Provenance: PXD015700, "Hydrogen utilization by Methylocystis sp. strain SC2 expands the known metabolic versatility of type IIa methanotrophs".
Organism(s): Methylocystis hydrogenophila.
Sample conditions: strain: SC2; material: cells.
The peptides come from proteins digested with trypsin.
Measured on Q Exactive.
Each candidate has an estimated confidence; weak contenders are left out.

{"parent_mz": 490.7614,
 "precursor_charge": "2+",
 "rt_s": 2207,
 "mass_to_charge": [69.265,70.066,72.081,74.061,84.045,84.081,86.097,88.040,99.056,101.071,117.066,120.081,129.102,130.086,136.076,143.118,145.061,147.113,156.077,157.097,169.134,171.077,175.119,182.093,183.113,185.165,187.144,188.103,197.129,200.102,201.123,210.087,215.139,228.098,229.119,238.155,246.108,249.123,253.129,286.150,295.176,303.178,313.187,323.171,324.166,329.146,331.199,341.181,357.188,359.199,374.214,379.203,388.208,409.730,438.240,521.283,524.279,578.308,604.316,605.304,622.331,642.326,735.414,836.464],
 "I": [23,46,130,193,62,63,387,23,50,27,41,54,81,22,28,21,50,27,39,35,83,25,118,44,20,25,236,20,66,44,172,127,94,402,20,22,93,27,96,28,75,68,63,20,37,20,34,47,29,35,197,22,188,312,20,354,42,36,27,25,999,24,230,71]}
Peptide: GSTITFAQR
Estimated confidence: secure
Modified residues: none
Chemical formula: C42H69N13O14
Share of listed intensity explained: 70%
Backbone bonds with an ion: 7 of 8
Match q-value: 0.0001
Order not shown by the fragments: G1-S2
Identified fragments: 74.061: immonium T; 84.045: immonium Q-NH3; 86.097: immonium L/I; 101.071: immonium Q; 117.066: a(2); 120.081: immonium F; 145.061: b(2); 175.119: y(1); 187.144: int. TI-CO; 197.129: int. TI-H2O; 200.102: int. AQ; 215.139: int. TI; 228.098: b(3)-H2O; 246.108: b(3); 249.123: int. TF; 286.150: y(2)-NH3; 303.178: y(2); 341.181: b(4)-H2O; 357.188: y(3)-NH3; 374.214: y(3); 409.730: y(7)-H2O²⁺; 521.283: y(4); 604.316: y(5)-H2O; 605.304: y(5)-NH3; 622.331: y(5); 735.414: y(6); 836.464: y(7)